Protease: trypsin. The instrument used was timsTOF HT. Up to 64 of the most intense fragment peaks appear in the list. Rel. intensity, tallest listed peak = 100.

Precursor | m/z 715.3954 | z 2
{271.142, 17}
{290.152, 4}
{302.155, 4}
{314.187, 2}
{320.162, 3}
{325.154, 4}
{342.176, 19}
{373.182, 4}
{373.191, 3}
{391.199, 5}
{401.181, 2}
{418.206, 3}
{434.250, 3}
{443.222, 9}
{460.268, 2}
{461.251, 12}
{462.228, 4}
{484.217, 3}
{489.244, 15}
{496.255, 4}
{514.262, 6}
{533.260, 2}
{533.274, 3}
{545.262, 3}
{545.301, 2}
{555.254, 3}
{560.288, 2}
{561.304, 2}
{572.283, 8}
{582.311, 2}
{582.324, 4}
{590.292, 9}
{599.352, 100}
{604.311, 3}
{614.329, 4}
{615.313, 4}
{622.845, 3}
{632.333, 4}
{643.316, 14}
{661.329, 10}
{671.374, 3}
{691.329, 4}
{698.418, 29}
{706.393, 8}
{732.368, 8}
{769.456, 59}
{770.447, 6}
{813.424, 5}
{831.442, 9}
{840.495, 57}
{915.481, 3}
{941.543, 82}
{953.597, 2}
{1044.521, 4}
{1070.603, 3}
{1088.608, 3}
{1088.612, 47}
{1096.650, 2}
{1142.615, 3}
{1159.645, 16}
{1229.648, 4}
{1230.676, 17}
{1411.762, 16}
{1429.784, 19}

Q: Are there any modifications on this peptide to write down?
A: None.

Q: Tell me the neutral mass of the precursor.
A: Multiplying (m/z − 1.00728) by 2 gives a neutral mass of 1428.776 Da.

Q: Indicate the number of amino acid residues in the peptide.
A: The peptide is 14 residues long.

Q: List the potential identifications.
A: AQAAFTAAVPVIDR
P(correct): 99%

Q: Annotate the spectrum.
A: b3 271.142; internal AAF 290.152; internal AFT 320.162; b4 342.176; internal AAFT 391.199; internal QAAF 418.206; a5 461.251; b5 489.244; b6-18 572.283; y5-17 582.324; b6 590.292; y5 599.352; b7-18 643.316; b7 661.329; y6 698.418; precursor-18(2+) 706.393; b8 732.368; y7 769.456; b9-18 813.424; b9 831.442; y8 840.495; y9 941.543; y10-18 1070.603; y10 1088.608; y11-17 1142.615; y11 1159.645; y12 1230.676; precursor 1429.784